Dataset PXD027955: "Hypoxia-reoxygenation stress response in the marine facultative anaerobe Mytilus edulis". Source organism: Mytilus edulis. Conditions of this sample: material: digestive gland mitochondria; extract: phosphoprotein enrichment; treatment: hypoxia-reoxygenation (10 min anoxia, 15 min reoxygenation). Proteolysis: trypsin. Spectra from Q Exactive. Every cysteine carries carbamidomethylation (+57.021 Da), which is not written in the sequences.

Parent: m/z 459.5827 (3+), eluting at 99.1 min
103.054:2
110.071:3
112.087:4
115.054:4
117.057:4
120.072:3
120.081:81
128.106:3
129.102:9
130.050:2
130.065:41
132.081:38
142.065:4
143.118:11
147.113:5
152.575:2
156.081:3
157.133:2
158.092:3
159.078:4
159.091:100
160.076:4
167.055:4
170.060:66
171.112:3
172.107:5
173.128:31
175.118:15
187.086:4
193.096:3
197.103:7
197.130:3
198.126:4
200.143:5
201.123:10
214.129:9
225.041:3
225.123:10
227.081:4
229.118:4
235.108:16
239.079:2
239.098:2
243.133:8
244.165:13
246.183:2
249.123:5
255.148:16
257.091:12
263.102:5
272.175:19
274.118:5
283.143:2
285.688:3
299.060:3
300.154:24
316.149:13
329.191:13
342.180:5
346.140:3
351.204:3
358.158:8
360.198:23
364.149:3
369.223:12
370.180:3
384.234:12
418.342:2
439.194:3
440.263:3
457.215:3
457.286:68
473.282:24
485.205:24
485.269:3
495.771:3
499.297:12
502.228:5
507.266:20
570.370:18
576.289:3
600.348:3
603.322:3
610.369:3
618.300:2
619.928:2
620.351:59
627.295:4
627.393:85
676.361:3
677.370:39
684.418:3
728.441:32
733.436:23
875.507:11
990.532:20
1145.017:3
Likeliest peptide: WSIDFTGIGRPK [confident]
Mods: none | Monoisotopic mass: 1375.7248 Da | Precursor error: +1.0 ppm | Cleavages seen: 9 of 11 | Observed mass: 1375.726 Da | Stretches of unproven order: W1-S2, G9-R10
Ion assignments: imm W at 159.091, y6 at 627.393, imm F at 120.081, y4 at 457.286, y7 at 728.441, y9 at 990.532, y5 at 570.370, int SID at 316.149, y2 at 244.165, int GIGR at 384.234, y8 at 875.507, y1-18 at 129.102, b2 at 274.118, y1 at 147.113, b4 at 502.228, imm R-17 at 112.087, int DFT-18 at 346.140, y6-17 at 610.369, y9^2 at 495.771, y4-17 at 440.263, y5^2 at 285.688, int DFT at 364.149